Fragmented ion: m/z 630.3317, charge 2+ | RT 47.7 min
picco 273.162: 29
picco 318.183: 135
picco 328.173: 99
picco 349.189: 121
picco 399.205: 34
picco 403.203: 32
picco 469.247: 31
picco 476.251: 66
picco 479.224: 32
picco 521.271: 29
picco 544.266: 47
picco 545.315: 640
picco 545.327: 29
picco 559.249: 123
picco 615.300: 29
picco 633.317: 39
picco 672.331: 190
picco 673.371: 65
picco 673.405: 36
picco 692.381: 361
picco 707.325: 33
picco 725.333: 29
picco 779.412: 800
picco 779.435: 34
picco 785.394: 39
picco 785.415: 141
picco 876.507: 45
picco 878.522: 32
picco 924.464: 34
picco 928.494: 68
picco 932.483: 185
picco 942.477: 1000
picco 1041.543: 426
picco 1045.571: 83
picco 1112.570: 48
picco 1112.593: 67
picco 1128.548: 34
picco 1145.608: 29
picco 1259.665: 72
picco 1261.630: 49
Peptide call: FAVYSFPVMAK - 99%
PTMs: none; Elemental formula: C62H90N12O14S; Theoretical neutral mass: 1258.6420 Da; Cleavages seen: 7 of 10; Precursor neutral mass: 1258.649 Da; Order not shown by the fragments: P7-V8, M9-K11
Fragment assignments:
picco 273.162: 29 [y5^2+]
picco 318.183: 135 [b3]
picco 328.173: 99 [?]
picco 349.189: 121 [y3]
picco 399.205: 34 [internal-PVMA]
picco 403.203: 32 [?]
picco 469.247: 31 [?]
picco 476.251: 66 [?]
picco 479.224: 32 [?]
picco 521.271: 29 [y9^2+]
picco 544.266: 47 [?]
picco 545.315: 640 [y5]
picco 545.327: 29 [?]
picco 559.249: 123 [?]
picco 615.300: 29 [?]
picco 633.317: 39 [?]
picco 672.331: 190 [?]
picco 673.371: 65 [?]
picco 673.405: 36 [?]
picco 692.381: 361 [y6]
picco 707.325: 33 [?]
picco 725.333: 29 [?]
picco 779.412: 800 [y7]
picco 779.435: 34 [?]
picco 785.394: 39 [?]
picco 785.415: 141 [?]
picco 876.507: 45 [?]
picco 878.522: 32 [?]
picco 924.464: 34 [y8-18]
picco 928.494: 68 [?]
picco 932.483: 185 [?]
picco 942.477: 1000 [y8]
picco 1041.543: 426 [y9]
picco 1045.571: 83 [?]
picco 1112.570: 48 [y10]
picco 1112.593: 67 [?]
picco 1128.548: 34 [?]
picco 1145.608: 29 [?]
picco 1259.665: 72 [?]
picco 1261.630: 49 [?]

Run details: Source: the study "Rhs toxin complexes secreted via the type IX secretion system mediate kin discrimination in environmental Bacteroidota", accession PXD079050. The origin of the sample is Chryseobacterium nematophagum. Recorded for this sample: material: culture supernatant (secreted proteins); time: overnight culture; extract: TCA precipitation. The digest was prepared with trypsin. The spectra were recorded on timsTOF HT.